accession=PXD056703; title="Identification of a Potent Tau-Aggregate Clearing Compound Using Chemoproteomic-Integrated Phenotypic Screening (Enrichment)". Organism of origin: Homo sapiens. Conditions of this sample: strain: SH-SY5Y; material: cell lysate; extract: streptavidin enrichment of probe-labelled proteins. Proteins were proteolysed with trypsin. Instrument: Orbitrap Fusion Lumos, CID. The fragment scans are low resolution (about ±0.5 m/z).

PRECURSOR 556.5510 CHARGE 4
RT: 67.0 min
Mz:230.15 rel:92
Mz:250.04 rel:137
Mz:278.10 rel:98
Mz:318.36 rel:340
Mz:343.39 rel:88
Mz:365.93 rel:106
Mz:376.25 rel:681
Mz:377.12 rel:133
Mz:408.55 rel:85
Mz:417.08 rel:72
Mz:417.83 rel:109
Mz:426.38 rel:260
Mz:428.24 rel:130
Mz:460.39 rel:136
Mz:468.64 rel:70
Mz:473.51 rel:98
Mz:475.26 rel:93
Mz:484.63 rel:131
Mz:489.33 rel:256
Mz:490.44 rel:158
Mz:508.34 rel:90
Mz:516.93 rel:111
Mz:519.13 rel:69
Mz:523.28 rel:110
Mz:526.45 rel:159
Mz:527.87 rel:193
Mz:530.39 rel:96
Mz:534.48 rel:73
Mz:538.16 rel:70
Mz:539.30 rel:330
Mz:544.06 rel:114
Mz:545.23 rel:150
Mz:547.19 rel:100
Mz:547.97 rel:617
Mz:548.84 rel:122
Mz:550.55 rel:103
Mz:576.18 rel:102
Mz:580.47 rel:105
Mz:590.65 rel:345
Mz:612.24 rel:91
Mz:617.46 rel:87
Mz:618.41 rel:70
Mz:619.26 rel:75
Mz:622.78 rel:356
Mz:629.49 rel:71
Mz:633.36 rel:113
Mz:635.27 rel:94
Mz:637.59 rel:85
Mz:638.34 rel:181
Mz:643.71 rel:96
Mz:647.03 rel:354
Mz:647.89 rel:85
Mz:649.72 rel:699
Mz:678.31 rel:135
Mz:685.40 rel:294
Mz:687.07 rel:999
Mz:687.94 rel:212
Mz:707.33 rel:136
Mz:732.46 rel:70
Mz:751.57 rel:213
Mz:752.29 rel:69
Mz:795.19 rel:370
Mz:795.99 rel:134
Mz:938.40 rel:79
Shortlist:
* NYK(tmt)SEEEFIHINNK(tmt) (confidence 99%)
Mods: a TMT 6/10/11-plex tag on K3 and a TMT 6/10/11-plex tag on K14
Elemental formula: C94[13C]8H157N23[15N]2O30
Calculated monoisotopic mass: 2222.1737 Da
Mass error: +0.5 ppm
Backbone bonds with an ion: 7 of 13
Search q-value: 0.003
Protein: Lysine--tRNA ligase (KARS1, Q15046)
Protein positions: 162-175
Species: Homo sapiens
Ion assignments: 250.04 is a2; 278.10 is b2; 318.36 is b3²⁺; 376.25 is y1; 377.12 is y1 13C; 426.38 is b5²⁺; 617.46 is b3-H2O; 622.78 is y8²⁺; 635.27 is b3; 649.72 is y12³⁺; 685.40 is b9²⁺; 687.07 is y9²⁺; 751.57 is y10²⁺; 795.19 is y11²⁺